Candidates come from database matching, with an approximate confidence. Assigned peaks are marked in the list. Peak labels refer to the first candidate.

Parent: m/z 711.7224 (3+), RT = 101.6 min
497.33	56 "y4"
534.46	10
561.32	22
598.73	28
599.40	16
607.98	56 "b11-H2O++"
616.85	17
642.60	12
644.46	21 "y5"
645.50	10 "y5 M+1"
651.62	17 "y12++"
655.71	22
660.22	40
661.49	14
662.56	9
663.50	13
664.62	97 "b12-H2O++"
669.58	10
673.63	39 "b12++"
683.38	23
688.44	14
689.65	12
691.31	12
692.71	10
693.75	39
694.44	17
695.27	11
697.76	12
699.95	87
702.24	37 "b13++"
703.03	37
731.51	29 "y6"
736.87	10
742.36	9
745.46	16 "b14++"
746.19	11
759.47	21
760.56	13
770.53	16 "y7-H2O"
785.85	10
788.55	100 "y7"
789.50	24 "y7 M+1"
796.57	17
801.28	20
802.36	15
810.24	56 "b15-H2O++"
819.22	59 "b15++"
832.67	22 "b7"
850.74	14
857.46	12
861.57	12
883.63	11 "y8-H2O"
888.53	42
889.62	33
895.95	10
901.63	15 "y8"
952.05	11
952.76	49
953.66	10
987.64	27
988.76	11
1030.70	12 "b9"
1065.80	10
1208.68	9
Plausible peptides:
#1 R[Label:13C(6)15N(4)]LNLPDLPTTTIGSFPQSR[Label:13C(6)15N(4)] 0.80
Observed mass: 2132.145 Da

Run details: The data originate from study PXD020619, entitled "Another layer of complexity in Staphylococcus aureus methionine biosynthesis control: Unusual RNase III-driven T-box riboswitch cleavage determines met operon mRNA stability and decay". Species of origin: Staphylococcus aureus subsp. aureus str. Newman. Digestion was done with trypsin. Ions fragmented via CID. Fragment tolerance: 0.5 m/z.